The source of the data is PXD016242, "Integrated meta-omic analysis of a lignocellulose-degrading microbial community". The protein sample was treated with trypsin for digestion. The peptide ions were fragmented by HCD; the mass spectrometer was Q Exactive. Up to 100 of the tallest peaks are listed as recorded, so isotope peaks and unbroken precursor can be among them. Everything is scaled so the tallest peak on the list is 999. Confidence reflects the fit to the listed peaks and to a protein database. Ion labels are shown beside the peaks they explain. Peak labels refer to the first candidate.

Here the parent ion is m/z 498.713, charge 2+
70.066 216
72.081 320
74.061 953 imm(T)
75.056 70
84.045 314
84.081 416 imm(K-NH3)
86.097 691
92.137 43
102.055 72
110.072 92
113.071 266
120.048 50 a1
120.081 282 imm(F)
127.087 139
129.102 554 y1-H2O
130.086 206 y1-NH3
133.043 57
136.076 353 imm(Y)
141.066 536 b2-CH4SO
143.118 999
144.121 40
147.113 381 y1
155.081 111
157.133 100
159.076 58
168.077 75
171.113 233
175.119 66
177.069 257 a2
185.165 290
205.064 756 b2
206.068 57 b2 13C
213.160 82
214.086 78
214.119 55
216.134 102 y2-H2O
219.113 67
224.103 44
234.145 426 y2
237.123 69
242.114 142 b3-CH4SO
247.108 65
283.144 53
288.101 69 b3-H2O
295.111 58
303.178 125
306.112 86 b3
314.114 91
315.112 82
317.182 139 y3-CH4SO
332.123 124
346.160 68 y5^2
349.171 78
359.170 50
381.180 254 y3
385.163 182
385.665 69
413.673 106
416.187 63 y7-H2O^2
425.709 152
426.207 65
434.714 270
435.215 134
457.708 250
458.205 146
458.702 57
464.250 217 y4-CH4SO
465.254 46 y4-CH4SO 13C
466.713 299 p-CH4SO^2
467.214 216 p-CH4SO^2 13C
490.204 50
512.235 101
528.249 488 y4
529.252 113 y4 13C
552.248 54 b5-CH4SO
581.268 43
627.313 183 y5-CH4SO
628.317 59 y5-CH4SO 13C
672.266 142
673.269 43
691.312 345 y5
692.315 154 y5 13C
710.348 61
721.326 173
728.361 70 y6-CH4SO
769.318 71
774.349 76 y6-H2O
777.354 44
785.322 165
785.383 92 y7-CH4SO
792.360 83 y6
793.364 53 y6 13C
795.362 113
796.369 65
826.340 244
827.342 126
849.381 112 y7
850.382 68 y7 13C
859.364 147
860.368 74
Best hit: M(+15.99)GTYFM(+15.99)SK
Probability: 99%
Next best: none
Mods: oxidation on M1 and oxidation on M6; Matched intensity: 51%; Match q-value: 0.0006; From protein: Acetylornithine aminotransferase (argD, A3DGK8); Organism: Acetivibrio thermocellus; Measured neutral mass: 995.411 Da; Residues the ladder does not order: none